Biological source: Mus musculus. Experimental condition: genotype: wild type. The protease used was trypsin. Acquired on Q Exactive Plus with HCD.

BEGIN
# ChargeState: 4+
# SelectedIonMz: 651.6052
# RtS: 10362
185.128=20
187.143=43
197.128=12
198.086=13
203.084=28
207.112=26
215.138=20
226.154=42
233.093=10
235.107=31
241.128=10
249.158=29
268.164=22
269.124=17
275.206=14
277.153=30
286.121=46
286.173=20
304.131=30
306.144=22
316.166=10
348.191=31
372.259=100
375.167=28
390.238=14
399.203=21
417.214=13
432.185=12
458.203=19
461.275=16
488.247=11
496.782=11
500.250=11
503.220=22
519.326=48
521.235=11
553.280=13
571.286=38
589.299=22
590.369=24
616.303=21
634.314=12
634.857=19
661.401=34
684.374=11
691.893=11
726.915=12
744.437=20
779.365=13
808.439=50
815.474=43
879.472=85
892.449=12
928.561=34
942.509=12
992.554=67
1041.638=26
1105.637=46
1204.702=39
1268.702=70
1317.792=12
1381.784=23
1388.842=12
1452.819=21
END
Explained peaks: 275.206: y(2) +KK, 372.259: y(3) +P, 519.326: y(4) +F, 590.369: y(5) +A, 661.401: y(6) +A, 808.439: y(7) +M[Oxidation], 879.472: y(8) +A, 992.554: y(9) +L, 496.782: y(9)++, 1105.637: y(10) +L, 1268.702: y(11) +Y, 634.857: y(11)++, 1381.784: y(12) +I, 1452.819: y(13) +A, 726.915: y(13)++, 304.131: b(3) +ATM, 375.167: b(4) +A, 488.247: b(5) +L, 589.299: b(6) +T, 744.437: y(7)-CH4SO, 815.474: y(8)-CH4SO, 928.561: y(9)-CH4SO, 1041.638: y(10)-CH4SO, 1204.702: y(11)-CH4SO, 1317.792: y(12)-CH4SO, 942.509: y(18)-H2O++, 286.121: b(3)-H2O, 571.286: b(6)-H2O, 684.374: b(7)-H2O, 185.128: int(AL), 187.143: int(LT-CO), 197.128: int(LT-H2O), 203.084: int(MA), 207.112: int(AY-CO), 215.138: int(LT), 226.154: int(PK), 233.093: int(TM), 235.107: int(AY), 249.158: int(IY-CO), 268.164: int(ALT-H2O), 277.153: int(IY), 286.173: int(ALT), 306.144: int(AYA), 316.166: int(MAL), 348.191: int(YAI), 390.238: int(IYL), 417.214: int(TMAL), 461.275: int(AIYL)
Top candidate: ATMALTLGGTAYAIYLLAM[Oxidation]AAFPKK
P(correct): 99%
Chemical formula: C121H195N27O32S2 | Precursor mass error: +0.5 ppm | Matched intensity: 86% | Bonds covered: 16 of 24 | Measured neutral mass: 2602.392 Da